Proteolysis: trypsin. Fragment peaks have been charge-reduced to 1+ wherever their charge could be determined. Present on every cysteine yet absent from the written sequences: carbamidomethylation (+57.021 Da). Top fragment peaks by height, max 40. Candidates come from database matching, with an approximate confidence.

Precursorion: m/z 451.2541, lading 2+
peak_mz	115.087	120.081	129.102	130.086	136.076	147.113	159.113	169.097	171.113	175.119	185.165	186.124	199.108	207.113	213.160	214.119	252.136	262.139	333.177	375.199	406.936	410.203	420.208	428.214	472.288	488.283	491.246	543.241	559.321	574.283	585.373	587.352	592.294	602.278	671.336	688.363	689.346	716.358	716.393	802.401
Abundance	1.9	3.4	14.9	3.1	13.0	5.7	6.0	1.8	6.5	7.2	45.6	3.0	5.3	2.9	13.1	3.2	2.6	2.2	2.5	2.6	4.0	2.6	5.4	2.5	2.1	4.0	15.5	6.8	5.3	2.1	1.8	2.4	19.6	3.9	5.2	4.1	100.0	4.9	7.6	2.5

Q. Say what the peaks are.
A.
m/z 147.11: y1
m/z 262.14: y2
m/z 333.18: y3
m/z 420.21: y4
m/z 491.25: y5
m/z 592.29: y6
m/z 689.35: y7
m/z 213.16: b2
m/z 129.10: y1-H2O
m/z 130.09: y1-NH3
m/z 574.28: y6-H2O
m/z 671.34: y7-H2O
m/z 185.17: a2
m/z 171.11: int PT-CO
m/z 199.11: int PT
m/z 428.21: int PTASA
m/z 543.24: int PTASAD

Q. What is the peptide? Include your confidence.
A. {"VLPTASADK": 0.99}

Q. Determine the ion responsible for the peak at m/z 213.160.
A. The signal at m/z 213.160 corresponds to b2, namely the first 2 residues (VL), charge 1+.

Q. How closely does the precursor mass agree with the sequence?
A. The expected m/z is 451.2531, making the error +2.2 ppm.

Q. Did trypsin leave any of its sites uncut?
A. Missed sites: 0.